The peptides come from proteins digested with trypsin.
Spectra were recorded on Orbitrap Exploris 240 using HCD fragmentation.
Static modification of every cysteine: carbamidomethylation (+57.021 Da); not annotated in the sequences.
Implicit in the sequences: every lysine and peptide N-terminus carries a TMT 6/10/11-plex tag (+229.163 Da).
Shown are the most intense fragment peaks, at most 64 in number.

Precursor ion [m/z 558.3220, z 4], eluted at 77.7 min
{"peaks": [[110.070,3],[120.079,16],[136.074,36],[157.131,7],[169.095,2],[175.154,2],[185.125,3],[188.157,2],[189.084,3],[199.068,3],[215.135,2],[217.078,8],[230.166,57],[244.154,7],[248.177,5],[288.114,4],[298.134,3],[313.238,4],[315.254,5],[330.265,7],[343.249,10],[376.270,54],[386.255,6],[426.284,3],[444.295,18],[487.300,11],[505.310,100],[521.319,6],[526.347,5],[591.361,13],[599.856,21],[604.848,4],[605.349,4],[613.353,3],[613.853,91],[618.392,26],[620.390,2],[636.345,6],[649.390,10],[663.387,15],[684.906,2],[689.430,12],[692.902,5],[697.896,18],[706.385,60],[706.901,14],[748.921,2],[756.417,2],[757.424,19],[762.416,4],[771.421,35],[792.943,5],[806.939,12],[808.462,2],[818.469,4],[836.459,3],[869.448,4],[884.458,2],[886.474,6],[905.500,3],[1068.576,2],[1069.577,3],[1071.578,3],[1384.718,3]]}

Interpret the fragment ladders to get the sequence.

The 4+ precursor ion, m/z 558.3220, has neutral mass 2229.259 Da.

y series, C-terminal end first, starting from the mass of water plus a proton (19.018):
y1 376.270: +357.252 = K(+229.16)
y2 505.310: +129.040 = E
y3 618.392: +113.082 = L/I
y4 689.430: +71.038 = A
y5 818.469: +129.039 = E
y6 905.500: +87.031 = S
From: last y ion; to: whole peptide (MH+); difference: 1324.77 = a gap that this step does not resolve

The b-ion series, read from the N-terminus, with a start of 1.007 (one proton):
b1 343.249: +342.242 = L/I with the terminal +229.16
b2 444.295: +101.046 = T
b3 591.361: +147.066 = F
b4 706.385: +115.024 = D
b5 869.448: +163.063 = Y

Joining the ladders at b 869.448 and y 905.500: 456.33 = a gap, perhaps K(+229.16) + V

That gives LTFDY<456.33>SEALEK; these steps do not settle the rest. Leu and Ile weigh the same, so both are written L.

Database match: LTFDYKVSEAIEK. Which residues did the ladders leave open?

K[TMT6plex]V accounts for the 456.33 gap (calc. 456.326).
The peptide's calculated mass is 2229.287 Da.

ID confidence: 99%
Peak assignments: immonium F (120.079) | immonium Y (136.074) | int. AI-CO (157.131) | int. AI (185.125) | int. SE-CO (189.084) | int. SE-H2O (199.068) | int. SE (217.078) | cleaved tag (230.166) | y_2-H2O++ (244.154) | int. SEA (288.114) | a_1 (315.254) | b_1 (343.249) | y_1 (376.270) | b_2-H2O (426.284) | b_2 (444.295) | y_2-H2O (487.300) | y_2 (505.310) | int. YK (521.319) | b_3 (591.361) | b_6-H2O++ (604.848) | b_6-H2O++ isotope (605.349) | b_6++ (613.853) | y_3 (618.392) | int. YKV (620.390) | int. DYK (636.345) | b_7++ (663.387) | y_4 (689.430) | b_8-H2O++ (697.896) | b_4 (706.385) | b_8++ (706.901) | b_9-H2O++ (762.416) | b_9++ (771.421) | b_10++ (806.939) | y_5 (818.469) | b_5 (869.448) | y_6 (905.500)